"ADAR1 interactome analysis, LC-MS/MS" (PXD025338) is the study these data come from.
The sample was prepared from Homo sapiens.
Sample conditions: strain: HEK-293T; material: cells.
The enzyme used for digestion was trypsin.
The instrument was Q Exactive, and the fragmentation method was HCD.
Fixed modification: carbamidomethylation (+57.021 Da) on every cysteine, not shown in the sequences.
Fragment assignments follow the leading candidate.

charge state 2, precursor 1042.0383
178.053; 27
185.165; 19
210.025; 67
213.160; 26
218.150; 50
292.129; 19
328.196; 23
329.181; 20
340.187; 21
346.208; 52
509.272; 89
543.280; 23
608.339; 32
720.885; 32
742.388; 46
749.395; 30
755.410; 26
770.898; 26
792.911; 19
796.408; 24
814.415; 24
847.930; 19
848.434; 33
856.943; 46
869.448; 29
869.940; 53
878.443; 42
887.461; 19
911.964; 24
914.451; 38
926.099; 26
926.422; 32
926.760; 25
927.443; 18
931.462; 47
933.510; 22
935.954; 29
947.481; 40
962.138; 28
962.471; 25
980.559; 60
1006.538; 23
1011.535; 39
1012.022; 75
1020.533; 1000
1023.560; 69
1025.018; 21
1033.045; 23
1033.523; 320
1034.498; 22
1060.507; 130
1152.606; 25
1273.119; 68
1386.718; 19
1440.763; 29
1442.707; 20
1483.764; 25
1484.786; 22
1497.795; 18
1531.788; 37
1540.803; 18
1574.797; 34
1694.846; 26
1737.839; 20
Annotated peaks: 185.165 -> a2; 213.160 -> b2; 218.150 -> y2; 292.129 -> int(YQ); 328.196 -> y3-H2O; 329.181 -> y3-NH3; 346.208 -> y3; 509.272 -> y4; 543.280 -> b5; 608.339 -> y5; 742.388 -> y12²⁺; 755.410 -> y6; 770.898 -> y13²⁺; 814.415 -> y14²⁺; 878.443 -> y15²⁺; 927.443 -> y16-NH3²⁺; 931.462 -> b9; 935.954 -> y16²⁺; 1006.538 -> y8-NH3; 1023.560 -> y8; 1033.523 -> precursor-NH3²⁺; 1060.507 -> b10; 1152.606 -> y9; 1386.718 -> y11; 1483.764 -> y12; 1540.803 -> y13; 1574.797 -> b14
Putative peptide: LVDQSGPPHEPK(carb)FVYQAK (90%)
Elemental formula: C95H143N25O28; Theoretical neutral mass: 2082.0534 Da; Explained intensity: 37%; Bond coverage: 13 of 17; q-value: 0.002; From protein: Double-stranded RNA-specific adenosine deaminase (ADAR, P55265); Stretches of unproven order: L1-V2, P8-H9, P11-K12, A17-K18